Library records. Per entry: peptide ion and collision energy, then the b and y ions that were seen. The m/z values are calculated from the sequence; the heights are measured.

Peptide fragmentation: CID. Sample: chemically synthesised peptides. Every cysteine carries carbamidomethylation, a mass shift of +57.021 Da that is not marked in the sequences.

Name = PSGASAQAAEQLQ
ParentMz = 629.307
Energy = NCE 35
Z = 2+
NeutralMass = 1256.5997
185.092|10[b2+] 242.114|60[b3+] 260.160|230[y2+]
313.151|100[b4+] 388.219|360[y3+] 400.183|100[b5+]
471.220|190[b6+] 517.262|630[y4+] 588.299|720[y5+]
599.278|850[b7+] 659.336|650[y6+] 670.315|670[b8+]
741.353|1000[b9+] 787.394|450[y7+] 858.432|150[y8+]
870.395|860[b10+] 945.464|150[y9+] 998.454|510[b11+]
1016.501|30[y10+] 1111.538|860[b12+]

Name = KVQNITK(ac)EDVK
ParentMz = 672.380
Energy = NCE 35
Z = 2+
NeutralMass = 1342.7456
228.171|70[b2+] 246.181|270[y2+] 356.229|60[b3+]
361.208|60[y3+] 427.758|10[b7++] 470.272|20[b4+]
490.251|80[y4+] 549.793|150[b9++] 558.798|30[y9++]
583.356|150[b5+] 599.327|20[b10++] 608.333|50[y10++]
660.356|120[y5+] 684.404|40[b6+] 761.404|550[y6+]
854.509|90[b7+] 874.488|150[y7+] 983.552|110[b8+]
988.531|310[y8+] 1098.579|1000[b9+] 1116.589|300[y9+]
1197.647|220[b10+] 1215.658|280[y10+]

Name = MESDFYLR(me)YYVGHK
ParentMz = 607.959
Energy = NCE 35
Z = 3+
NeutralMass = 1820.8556
261.090|120[b2+] 302.166|20[y5++] 348.122|20[b3+]
440.262|20[y4+] 463.149|20[b4+] 468.756|20[y7++]
525.298|30[y8++] 528.745|30[b8++] 680.364|120[y10++]
737.878|110[y11++] 741.342|10[b11++] 766.388|20[y6+]
773.281|110[b6+] 781.394|1000[y12++] 838.382|40[b13++]
845.915|670[y13++]

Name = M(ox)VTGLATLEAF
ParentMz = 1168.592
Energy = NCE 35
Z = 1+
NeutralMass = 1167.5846
518.264|20[b5+] 580.298|20[y5+] 589.301|110[b6+]
651.335|30[y6+] 690.349|110[b7+] 803.433|360[b8+]
821.440|50[y8+] 922.488|100[y9+] 932.476|660[b9+]
1003.513|1000[b10+]

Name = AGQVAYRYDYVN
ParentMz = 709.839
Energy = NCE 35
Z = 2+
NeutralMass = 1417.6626
232.129|67[y2+] 257.124|45[b3+] 356.193|56[b4+]
395.193|67[y3+] 427.230|79[b5+] 510.219|45[y4+]
512.746|45[b9++] 590.293|67[b6+] 594.278|1000[b10++]
643.812|921[b11++] 645.809|101[y10++] 673.283|90[y5+]
674.320|56[y11++] 746.394|124[b7+] 829.384|124[y6+]
909.458|101[b8+] 992.447|247[y7+] 1024.485|259[b9+]
1063.484|180[y8+] 1162.553|45[y9+] 1187.548|449[b10+]
1286.616|326[b11+]

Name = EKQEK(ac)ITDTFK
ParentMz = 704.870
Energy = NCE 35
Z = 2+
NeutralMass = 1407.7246
258.145|90[b2+] 294.181|160[y2+] 343.179|30[b5++]
386.203|80[b3+] 395.229|600[y3+] 447.750|70[y7++]
450.245|50[b7++] 507.759|20[b8++] 510.256|170[y4+]
512.271|30[y8++] 515.246|160[b4+] 558.283|320[b9++]
576.301|80[y9++] 611.304|610[y5+] 631.817|80[b10++]
640.348|230[y10++] 685.352|180[b5+] 724.388|320[y6+]
798.436|350[b6+] 894.493|530[y7+] 899.483|160[b7+]
1014.510|1000[b8+] 1023.536|310[y8+] 1115.558|250[b9+]
1151.594|370[y9+] 1262.626|530[b10+] 1279.689|40[y10+]

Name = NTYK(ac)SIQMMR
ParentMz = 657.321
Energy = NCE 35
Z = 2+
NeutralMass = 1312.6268
216.098|50[b2+] 306.159|220[y2+] 339.675|20[y5++]
379.161|130[b3+] 437.200|390[y3+] 468.244|50[y7++]
549.267|1000[b4+] 565.258|420[y4+] 570.265|40[b9++]
600.299|190[y9++] 636.299|150[b5+] 678.343|130[y5+]
749.383|80[b6+] 765.375|890[y6+] 877.441|190[b7+]
935.480|620[y7+] 1008.482|120[b8+] 1098.543|310[y8+]
1139.522|200[b9+]

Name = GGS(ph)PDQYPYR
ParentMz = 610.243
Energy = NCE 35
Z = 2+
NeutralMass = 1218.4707
175.119|30[y1+] 282.049|220[b3+] 338.182|30[y2+]
363.682|40[y5++] 435.235|1000[y3+] 469.722|350[y7++]
494.128|150[b5+] 553.221|150[y8++] 581.732|90[y9++]
598.298|730[y4+] 622.187|50[b6+] 726.357|220[y5+]
785.250|150[b7+] 841.384|60[y6+] 938.437|270[y7+]
1045.366|40[b9+]

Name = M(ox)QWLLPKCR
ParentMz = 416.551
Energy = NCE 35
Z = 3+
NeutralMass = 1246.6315
175.119|87[y1+] 276.101|130[b2+] 280.652|609[y4++]
335.150|43[y2+] 337.194|304[y5++] 393.736|609[y6++]
462.181|43[b3+] 463.245|87[y3+] 486.776|1000[y7++]
550.805|304[y8++] 560.297|522[y4+] 575.265|174[b4+]
673.381|43[y5+]

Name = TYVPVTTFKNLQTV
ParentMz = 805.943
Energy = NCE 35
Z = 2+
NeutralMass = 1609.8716
265.118|160[b2+] 347.193|20[y3+] 364.187|160[b3+]
461.239|20[b4+] 560.308|60[b5+] 574.320|20[y5+]
624.353|1000[y11++] 632.850|10[b11++] 661.356|50[b6+]
673.888|220[y12++] 696.880|130[b12++] 702.414|90[y6+]
747.404|280[b13++] 762.403|50[b7+] 849.483|120[y7+]
909.472|50[b8+] 950.531|110[y8+] 1037.567|30[b9+]
1051.578|210[y9+] 1150.647|20[y10+] 1151.609|30[b10+]
1247.699|830[y11+] 1264.694|140[b11+] 1346.768|20[y12+]
1392.752|150[b12+]

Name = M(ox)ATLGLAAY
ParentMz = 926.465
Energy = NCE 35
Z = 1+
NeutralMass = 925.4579
320.127|12[b3+] 433.212|37[b4+] 490.233|61[b5+]
494.261|49[y5+] 603.317|244[b6+] 607.345|122[y6+]
674.354|524[b7+] 708.393|122[y7+] 745.391|1000[b8+]